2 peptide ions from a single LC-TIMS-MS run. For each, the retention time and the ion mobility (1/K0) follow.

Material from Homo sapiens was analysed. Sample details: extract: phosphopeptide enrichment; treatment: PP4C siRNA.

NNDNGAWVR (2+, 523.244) RT 14.2 min; 1/K0 = 0.827
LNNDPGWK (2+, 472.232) RT 13.5 min; 1/K0 = 0.774